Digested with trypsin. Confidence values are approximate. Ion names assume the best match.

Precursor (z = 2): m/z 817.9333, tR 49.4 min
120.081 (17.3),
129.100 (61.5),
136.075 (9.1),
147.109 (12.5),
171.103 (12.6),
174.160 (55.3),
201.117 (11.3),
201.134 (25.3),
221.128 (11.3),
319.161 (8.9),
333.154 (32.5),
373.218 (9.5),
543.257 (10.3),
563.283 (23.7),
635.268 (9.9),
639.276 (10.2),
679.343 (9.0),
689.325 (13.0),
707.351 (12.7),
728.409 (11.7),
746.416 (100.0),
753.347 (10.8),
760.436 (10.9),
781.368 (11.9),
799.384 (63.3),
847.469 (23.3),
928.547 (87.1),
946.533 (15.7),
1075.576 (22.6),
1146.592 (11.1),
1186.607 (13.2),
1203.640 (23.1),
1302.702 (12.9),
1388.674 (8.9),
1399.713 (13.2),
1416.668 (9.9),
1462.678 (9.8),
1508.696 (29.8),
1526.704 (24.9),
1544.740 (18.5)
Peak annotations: 760.436 = y6, 847.469 = y7, 946.533 = y8, 1075.576 = y9, 1203.640 = y10, 1302.702 = y11, 333.154 = b3, 689.325 = b6, 1186.607 = y10-NH3, 543.257 = b5-NH3, 120.081 = imm F
Sequence: FGQVQEVSWSQLVK (fairly high)
Theoretical neutral mass: 1633.8464 Da; Share of listed intensity explained: 22%; Cleavages seen: 6 of 13; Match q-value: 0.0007; Measured neutral mass: 1633.852 Da; Order not shown by the fragments: F1-Q3, W9-K14